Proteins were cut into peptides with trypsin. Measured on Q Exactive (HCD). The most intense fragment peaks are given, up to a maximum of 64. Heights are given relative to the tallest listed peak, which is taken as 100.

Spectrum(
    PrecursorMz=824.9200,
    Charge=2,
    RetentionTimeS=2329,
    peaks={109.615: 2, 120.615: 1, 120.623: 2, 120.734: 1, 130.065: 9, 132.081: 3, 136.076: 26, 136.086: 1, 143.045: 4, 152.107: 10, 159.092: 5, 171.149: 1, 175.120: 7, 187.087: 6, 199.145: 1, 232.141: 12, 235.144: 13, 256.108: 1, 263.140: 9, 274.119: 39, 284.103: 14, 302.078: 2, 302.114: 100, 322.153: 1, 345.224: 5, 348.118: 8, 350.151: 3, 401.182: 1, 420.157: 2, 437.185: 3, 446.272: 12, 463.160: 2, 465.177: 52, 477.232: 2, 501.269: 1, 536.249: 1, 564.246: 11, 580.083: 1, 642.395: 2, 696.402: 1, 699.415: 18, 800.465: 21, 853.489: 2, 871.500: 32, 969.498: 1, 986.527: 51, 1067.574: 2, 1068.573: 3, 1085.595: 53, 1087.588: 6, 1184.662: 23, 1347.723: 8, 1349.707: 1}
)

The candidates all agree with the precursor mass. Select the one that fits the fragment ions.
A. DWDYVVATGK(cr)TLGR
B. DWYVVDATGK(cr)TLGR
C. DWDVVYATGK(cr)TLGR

Candidate B, DWYVVDATGK(cr)TLGR. Matches among the b and y ions: 10 for A, 15 for B and 10 for C.

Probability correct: 99%
Annotated peaks:
302.114 → b2+
1085.595 → y10+
465.177 → b3+
986.527 → y9+
274.119 → a2+
871.500 → y8+
136.076 → imm Y
1184.662 → y11+
800.465 → y7+
699.415 → y6+
284.103 → b2-H2O+
235.144 → internal YV-CO
446.272 → y4+
232.141 → y2+
564.246 → b4+
263.140 → internal YV
1347.723 → y12+
175.120 → y1+
345.224 → y3+
159.092 → imm W
437.185 → a3+
1068.573 → y10-NH3+
350.151 → internal WY
642.395 → y5+
853.489 → y8-H2O+
477.232 → internal YVVD
969.498 → y9-NH3+
536.249 → a4+
171.149 → internal VV-CO
199.145 → internal VV
322.153 → internal WY-CO